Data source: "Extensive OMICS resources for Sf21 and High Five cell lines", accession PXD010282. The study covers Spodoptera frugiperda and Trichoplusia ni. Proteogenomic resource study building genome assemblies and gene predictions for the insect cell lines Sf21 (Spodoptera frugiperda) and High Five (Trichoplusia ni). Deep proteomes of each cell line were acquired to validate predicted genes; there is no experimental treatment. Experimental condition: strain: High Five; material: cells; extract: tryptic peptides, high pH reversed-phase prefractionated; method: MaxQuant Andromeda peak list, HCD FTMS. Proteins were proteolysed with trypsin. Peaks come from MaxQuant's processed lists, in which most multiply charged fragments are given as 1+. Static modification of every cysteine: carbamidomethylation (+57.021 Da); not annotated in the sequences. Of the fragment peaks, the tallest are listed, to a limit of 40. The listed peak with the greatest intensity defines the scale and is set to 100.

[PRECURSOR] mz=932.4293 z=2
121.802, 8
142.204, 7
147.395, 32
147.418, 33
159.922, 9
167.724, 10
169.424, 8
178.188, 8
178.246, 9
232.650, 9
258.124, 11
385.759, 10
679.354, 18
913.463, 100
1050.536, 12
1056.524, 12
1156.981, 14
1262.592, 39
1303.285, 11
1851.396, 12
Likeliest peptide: AWTENPDHPHYQAAAR
Chance of being right: 0.90
PTMs: none
Monoisotopic mass: 1862.8448 Da
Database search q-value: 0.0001
Measured neutral mass: 1862.844 Da
Residues the ladder does not order: A1-W2, T3-N5, P6-D7, P9-H10, Y11-R16
Peak assignments: y6 679.35 | y8 913.46 | y9 1050.54 | y11 1262.59 | b2 258.12